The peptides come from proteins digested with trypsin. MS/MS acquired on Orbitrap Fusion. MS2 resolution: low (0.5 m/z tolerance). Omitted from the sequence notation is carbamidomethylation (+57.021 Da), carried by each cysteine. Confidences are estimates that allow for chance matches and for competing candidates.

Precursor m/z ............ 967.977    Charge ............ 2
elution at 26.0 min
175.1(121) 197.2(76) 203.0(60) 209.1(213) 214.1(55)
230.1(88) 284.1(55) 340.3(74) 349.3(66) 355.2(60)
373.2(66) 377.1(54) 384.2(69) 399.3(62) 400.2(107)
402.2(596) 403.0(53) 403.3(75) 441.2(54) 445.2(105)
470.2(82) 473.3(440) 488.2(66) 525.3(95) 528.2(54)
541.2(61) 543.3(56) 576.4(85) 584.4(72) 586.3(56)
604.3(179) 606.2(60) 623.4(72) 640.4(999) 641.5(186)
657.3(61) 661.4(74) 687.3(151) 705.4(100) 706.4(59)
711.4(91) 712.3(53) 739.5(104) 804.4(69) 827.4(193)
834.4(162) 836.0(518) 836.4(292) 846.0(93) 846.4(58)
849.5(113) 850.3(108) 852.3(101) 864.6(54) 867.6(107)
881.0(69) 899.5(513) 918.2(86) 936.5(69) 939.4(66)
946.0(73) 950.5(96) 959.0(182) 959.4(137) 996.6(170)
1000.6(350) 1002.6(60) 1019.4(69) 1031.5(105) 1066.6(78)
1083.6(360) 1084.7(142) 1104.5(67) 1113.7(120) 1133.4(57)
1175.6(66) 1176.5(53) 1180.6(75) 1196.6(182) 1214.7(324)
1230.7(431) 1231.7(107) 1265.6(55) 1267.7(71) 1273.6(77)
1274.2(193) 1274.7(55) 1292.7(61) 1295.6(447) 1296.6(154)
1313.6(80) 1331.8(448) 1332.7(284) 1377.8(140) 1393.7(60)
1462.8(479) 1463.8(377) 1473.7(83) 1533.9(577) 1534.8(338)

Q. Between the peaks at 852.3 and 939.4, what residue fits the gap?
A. Difference 87.1, in line with serine (S) (residue mass 87.0).

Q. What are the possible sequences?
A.
1) TYHAMTFSEQVPGPTLR - 0.99

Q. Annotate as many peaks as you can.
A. 175.1 (y1), 384.2 (b3-H2O), 402.2 (b3), 445.2 (a4), 470.2 (b8²⁺), 473.3 (b4), 525.3 (y5-H2O), 543.3 (y5), 576.4 (a5), 586.3 (b5-H2O), 604.3 (b5), 623.4 (y6-NH3), 640.4 (y6), 641.5 (y6 iso1), 687.3 (b6-H2O), 705.4 (b6), 706.4 (b6 iso1), 739.5 (y7), 834.4 (b7-H2O), 836.0 (y15²⁺), 849.5 (y8-H2O), 852.3 (b7), 867.6 (y8), 939.4 (b8), 959.0 (p-H2O²⁺), 996.6 (y9), 1066.6 (y10-NH3), 1083.6 (y10), 1084.7 (y10 iso1), 1196.6 (b10), 1230.7 (y11), 1231.7 (y11 iso1), 1267.7 (a11), 1295.6 (b11), 1296.6 (b11 iso1), 1331.8 (y12), 1332.7 (y12 iso1), 1462.8 (y13), 1463.8 (y13 iso1), 1533.9 (y14), 1534.8 (y14 iso1)